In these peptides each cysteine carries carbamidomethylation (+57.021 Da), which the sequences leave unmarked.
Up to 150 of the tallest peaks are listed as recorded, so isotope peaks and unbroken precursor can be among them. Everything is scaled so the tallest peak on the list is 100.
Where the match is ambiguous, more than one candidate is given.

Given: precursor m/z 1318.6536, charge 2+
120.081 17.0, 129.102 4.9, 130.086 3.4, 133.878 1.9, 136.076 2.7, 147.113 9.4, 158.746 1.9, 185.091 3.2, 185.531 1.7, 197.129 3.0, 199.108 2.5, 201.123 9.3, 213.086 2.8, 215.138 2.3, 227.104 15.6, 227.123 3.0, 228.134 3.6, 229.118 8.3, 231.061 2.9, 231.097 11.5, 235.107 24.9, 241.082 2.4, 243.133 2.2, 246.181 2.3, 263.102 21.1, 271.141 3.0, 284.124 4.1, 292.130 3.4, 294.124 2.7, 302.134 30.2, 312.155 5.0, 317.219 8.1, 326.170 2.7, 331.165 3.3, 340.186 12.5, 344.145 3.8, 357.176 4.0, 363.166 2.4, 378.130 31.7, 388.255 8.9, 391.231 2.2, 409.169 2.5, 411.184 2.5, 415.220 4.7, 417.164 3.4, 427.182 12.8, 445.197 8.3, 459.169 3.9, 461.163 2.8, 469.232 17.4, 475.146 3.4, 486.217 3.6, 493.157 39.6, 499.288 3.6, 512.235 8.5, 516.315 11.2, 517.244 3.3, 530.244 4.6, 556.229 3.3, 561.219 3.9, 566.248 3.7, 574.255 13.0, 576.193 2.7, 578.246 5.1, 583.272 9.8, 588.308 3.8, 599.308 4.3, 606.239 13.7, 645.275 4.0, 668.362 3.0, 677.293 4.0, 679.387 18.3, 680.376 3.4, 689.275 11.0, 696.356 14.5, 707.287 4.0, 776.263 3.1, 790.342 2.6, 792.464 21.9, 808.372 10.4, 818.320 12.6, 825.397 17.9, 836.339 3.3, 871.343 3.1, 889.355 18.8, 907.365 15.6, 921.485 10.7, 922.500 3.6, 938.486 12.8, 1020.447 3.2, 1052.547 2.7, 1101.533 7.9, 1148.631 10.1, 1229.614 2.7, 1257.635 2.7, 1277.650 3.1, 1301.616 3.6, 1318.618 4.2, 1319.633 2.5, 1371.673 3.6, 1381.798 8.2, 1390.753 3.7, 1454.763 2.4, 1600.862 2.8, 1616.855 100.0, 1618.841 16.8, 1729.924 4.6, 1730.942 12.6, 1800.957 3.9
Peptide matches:
1) DFDDLTEALPELENLELYQAAVK - 99%
Mods: none | Chemical formula: C118H182N26O42 | Mass error: +0.8 ppm | Matched intensity: 70% | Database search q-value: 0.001 | Neutral mass: 2635.293 Da
Fragment matches:
  120.081 immonium F
  129.102 y1-H2O
  130.086 y1-NH3
  136.076 immonium Y
  147.113 y1
  197.129 internal LT-H2O
  199.108 internal PE-CO
  201.123 internal DL-CO
  213.086 internal TE-H2O
  215.138 internal LT
  227.104 internal PE
  228.134 internal NL
  229.118 internal DL
  231.061 internal DD
  231.097 internal TE
  235.107 a2
  243.133 internal EL
  246.181 y2
  263.102 b2
  271.141 internal QAA
  284.124 internal TEA-H2O
  292.130 internal YQ
  302.134 internal TEA
  317.219 y3
  340.186 internal LPE
  344.145 internal DDL
  357.176 internal LEN
  363.166 internal YQA
  378.130 b3
  388.255 y4
  415.220 internal LTEA
  469.232 internal PELE
  475.146 b4-H2O
  486.217 internal ELEN
  493.157 b4
  499.288 y5-NH3
  516.315 y5
  578.246 a5
  583.272 internal PELEN
  606.239 b5
  679.387 y6
  689.275 b6-H2O
  696.356 internal PELENL
  707.287 b6
  792.464 y7
  818.320 b7-H2O
  836.339 b7
  889.355 b8-H2O
  907.365 b8
  1020.447 b9
  1148.631 y10
  1390.753 y12
  1616.855 y14
  1729.924 y15
  1800.957 y16

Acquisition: The study's record names Spodoptera frugiperda and Trichoplusia ni. Sample conditions: strain: Sf21; material: cells; extract: tryptic peptides, high pH reversed-phase prefractionated; method: MaxQuant Andromeda peak list, HCD FTMS. Digestion protease: trypsin. Fragments with a clear isotope pattern were recalculated as singly charged ions.